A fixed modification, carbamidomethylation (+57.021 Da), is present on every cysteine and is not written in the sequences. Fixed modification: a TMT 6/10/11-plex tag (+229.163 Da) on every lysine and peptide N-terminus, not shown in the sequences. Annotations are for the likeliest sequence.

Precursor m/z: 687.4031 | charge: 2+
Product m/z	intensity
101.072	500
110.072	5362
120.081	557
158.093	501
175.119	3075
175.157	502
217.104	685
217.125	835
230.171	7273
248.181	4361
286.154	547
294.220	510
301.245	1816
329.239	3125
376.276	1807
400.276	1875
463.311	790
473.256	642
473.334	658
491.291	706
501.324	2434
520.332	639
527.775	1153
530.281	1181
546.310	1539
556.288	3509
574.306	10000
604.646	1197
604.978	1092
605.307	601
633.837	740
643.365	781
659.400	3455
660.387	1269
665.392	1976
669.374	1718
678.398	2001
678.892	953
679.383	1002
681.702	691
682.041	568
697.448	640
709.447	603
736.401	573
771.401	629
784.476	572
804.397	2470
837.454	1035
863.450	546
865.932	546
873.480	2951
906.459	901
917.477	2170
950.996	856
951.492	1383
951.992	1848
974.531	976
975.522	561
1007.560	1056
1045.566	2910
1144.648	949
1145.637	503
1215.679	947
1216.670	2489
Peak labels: 175.12 [y1 +R] | 873.48 [y8] | 974.53 [y9 +T] | 1045.57 [y10 +A] | 329.24 [b1 +V] | 400.28 [b2 +A] | 501.32 [b3 +T] | 697.45 [b5 +PV] | 784.48 [b6 +S] | 158.09 [y1-NH3] | 286.15 [y2-NH3] | 301.25 [a1] | 473.33 [a3] | 678.40 [parent-H2O^2+] | 678.89 [parent-NH3^2+] | 101.07 [Q immonium] | 230.17 [intact tag]
Possible peptides:
* VATPVSVTSQR - 99%
Chemical formula: C56[13C]4H105N16[15N]O19 | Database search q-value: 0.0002 | Species: Rattus norvegicus

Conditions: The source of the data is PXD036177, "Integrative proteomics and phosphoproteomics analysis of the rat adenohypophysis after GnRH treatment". Taxonomy: Rattus norvegicus. Sample details: material: adenohypophysis; multiplexed conditions: negative control and GnRH (gonadorelin) treated. The digestion used trypsin. Instrument used: Q Exactive HF. Fragmentation used: HCD.